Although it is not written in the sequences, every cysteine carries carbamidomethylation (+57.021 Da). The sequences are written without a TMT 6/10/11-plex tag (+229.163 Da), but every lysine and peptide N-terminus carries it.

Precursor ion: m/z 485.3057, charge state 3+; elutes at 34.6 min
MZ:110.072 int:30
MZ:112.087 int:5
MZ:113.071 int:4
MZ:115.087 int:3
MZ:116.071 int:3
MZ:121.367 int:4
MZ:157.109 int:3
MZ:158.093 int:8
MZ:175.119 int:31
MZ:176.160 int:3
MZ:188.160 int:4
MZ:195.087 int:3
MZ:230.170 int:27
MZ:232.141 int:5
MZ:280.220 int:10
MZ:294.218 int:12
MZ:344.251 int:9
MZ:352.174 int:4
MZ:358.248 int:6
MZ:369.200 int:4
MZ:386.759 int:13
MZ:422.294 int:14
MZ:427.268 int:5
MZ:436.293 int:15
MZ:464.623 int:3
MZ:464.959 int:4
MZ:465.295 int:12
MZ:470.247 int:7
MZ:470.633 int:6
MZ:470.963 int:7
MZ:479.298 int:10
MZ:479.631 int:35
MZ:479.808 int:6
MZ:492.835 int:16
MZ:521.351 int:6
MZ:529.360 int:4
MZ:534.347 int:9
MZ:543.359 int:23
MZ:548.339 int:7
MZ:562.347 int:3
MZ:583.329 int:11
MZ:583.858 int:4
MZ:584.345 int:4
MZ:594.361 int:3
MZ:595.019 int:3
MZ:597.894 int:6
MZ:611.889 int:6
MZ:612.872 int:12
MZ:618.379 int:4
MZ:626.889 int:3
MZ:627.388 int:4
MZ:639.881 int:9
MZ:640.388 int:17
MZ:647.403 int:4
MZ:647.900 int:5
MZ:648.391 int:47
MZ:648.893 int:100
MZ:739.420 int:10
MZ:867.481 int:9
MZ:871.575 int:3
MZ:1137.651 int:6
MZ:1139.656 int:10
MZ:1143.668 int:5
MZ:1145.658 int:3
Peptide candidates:
  KQGVLTHGR - secure, 99%
Modifications: only the fixed ones
Chemical formula: C58[13C]8H114N18[15N]2O16
Calculated mass: 1452.8931 Da
Intensity explained: 44%
Bonds covered: 8 of 8
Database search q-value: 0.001
From protein: Small ribosomal subunit protein eS6 (Rps6, P62754)
Neutral mass: 1452.895 Da
Cleavage: one end was not made by the enzyme
Matched peaks: 110.072 Imm-H | 112.087 Imm-R-NH3 | 157.109 y1-H2O | 158.093 y1-NH3 | 175.119 y1 | 195.087 int HG | 230.170 tag ion | 232.141 y2 | 294.218 b1 2+ | 352.174 y3-NH3 | 358.248 b2 2+ | 369.200 y3 | 386.759 b3 2+ | 436.293 b4 2+ | 470.247 y4 | 479.298 p-H2O 3+ | 479.631 p-NH3 3+ | 492.835 b5 2+ | 543.359 b6 2+ | 583.329 y5 | 611.889 b7 2+ | 739.420 y7 | 867.481 y8 | 871.575 b4

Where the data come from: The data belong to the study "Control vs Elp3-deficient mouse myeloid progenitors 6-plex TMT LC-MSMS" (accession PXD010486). organism=Mus musculus. Sample details: material: bone marrow myeloid progenitor cells (Lineage- Sca1- Kit+); genotypes mixed: control (Elp3 floxed) and Elp3-deficient (Elp3 floxed vav-iCre), 3 each. Digest: trypsin. Instrument = Q Exactive.